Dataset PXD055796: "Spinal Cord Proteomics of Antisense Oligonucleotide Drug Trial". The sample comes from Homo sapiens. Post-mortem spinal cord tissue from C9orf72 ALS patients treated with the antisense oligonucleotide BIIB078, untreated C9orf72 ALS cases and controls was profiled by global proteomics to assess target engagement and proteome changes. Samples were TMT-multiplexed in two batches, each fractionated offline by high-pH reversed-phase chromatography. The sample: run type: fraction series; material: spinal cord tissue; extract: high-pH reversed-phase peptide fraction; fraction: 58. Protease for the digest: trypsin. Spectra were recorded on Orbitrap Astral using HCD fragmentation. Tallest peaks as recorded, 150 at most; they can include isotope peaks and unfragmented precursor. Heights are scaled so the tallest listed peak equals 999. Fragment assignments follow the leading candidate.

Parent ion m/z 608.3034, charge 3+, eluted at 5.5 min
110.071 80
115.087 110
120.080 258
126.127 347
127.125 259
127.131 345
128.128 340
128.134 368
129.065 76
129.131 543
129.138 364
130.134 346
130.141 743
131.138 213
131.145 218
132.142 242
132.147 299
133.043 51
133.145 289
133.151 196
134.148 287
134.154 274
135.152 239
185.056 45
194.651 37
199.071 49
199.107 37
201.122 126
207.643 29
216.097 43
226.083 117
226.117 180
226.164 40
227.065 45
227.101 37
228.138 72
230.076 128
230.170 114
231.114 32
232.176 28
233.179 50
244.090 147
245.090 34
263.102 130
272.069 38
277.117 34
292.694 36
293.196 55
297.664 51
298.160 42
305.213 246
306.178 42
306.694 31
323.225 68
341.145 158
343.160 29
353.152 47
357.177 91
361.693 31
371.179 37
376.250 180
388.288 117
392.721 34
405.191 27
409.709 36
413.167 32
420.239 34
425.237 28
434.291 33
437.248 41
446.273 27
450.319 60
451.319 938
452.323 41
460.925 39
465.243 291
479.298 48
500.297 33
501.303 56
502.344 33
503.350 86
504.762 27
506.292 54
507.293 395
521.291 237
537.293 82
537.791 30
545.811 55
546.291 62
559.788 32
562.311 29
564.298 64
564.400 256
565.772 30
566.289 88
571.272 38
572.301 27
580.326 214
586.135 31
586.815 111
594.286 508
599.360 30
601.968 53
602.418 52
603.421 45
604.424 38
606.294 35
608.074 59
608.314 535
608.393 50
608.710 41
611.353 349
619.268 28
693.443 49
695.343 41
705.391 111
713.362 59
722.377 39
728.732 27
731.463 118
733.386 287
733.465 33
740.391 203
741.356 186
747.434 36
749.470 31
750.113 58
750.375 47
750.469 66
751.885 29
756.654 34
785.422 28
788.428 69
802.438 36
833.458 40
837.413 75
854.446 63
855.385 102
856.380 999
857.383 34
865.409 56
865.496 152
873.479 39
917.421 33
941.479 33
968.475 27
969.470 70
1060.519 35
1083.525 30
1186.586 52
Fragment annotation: y1 +K(+304.21) (451.32); y1^2 (226.16); y2 +C(+57.02) (611.35); y2^2 (306.18); y3 +E (740.39); b1 +(+304.21)-C(+57.02) (465.24); b2 +E (594.29); b3 +F (741.36); b4 +D (856.38); b5 +I (969.47); y1-NH3 (434.29); y2-NH3^2 (297.66); y3-H2O (722.38); y3-H2O^2 (361.69); y4-NH3 (837.41); a1 (437.25); a2 (566.29); a3 (713.36); internal DIN (343.16); internal INE (357.18); immonium F (120.08); immonium C(cam) (133.04); cleaved tag (305.21); tag reporter (126.13); tag reporter (127.13); tag reporter (127.13); tag reporter (128.13); tag reporter (128.13); tag reporter (129.13); tag reporter (129.14); tag reporter (130.13); tag reporter (130.14); tag reporter (131.14); tag reporter (131.15); tag reporter (132.14); tag reporter (132.15); tag reporter (133.15); tag reporter (133.15); tag reporter (134.15); tag reporter (134.15); tag reporter (135.15); y1 iso1 (452.32); b4 iso1 (857.38)
Likeliest peptide: (+304.21)-C(+57.02)EFDINEC(+57.02)K(+304.21) 99%
Calculated mass: 1821.8887 Da; Error: -0.2 ppm; Bonds covered: 8 of 8; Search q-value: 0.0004; Precursor neutral mass: 1821.888 Da; Residues the ladder does not order: none